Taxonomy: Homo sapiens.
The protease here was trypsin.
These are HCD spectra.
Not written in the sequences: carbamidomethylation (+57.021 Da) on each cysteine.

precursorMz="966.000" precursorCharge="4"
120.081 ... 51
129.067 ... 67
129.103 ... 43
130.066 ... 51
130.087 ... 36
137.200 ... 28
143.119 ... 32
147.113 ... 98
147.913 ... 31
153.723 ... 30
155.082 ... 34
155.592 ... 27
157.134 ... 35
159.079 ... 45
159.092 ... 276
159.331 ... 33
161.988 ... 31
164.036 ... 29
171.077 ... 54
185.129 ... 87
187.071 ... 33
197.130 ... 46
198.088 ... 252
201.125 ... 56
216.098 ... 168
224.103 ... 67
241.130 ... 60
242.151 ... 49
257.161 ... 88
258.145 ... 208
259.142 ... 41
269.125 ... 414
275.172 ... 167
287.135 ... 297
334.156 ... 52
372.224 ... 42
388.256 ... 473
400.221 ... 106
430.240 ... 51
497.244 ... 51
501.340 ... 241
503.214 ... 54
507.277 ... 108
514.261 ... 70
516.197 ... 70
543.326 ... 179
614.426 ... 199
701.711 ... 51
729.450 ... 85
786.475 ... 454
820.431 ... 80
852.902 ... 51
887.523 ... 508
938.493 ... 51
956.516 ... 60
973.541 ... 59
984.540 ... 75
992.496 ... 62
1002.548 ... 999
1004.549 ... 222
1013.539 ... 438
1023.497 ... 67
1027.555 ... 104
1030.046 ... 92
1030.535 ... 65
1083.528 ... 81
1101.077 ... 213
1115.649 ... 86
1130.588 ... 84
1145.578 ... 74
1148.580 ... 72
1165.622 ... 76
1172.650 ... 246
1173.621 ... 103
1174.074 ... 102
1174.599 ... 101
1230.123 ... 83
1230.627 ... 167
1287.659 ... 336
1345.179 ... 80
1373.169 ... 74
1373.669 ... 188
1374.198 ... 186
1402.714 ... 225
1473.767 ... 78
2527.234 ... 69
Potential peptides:
1) GASAINWTLIHGDKKGGFSIFWADDGLDTGDLLLQK with an M+1 precursor (0.90)
Mods: none
Order not fixed by the main ion series: G1-A2, W7-I10, H11-F21
Fragment ions: y1 147.113 | y2 275.172 | y3 388.256 | y4 501.340 | y5 614.426 | y6 729.450 | y7 786.475 | y8 887.523 | y9 1002.548 | y10 1115.649 | y11 1172.650 | y12 1287.659 | y13 1402.714 | y14 1473.767 | b2 129.067 | b3 216.098 | b4 287.135 | b5 400.221 | b6 514.261 | b10 1027.555 | b21^2+ 1101.077 | b26^2+ 1373.169 | y1-H2O 129.103 | y1-NH3 130.087 | y2-H2O 257.161 | y2-NH3 258.145 | y9-H2O 984.540 | b3-H2O 198.088 | b4-H2O 269.125 | b6-NH3 497.244 | a4 259.142 | a5 372.224 | internal AI-CO 157.134 | internal AS 159.079 | internal AI 185.129 | internal AD 187.071 | internal SI 201.125 | internal LQ 242.151 | internal FW 334.156 | immonium F 120.081 | immonium W 159.092 | b26^2+ isotope 1373.669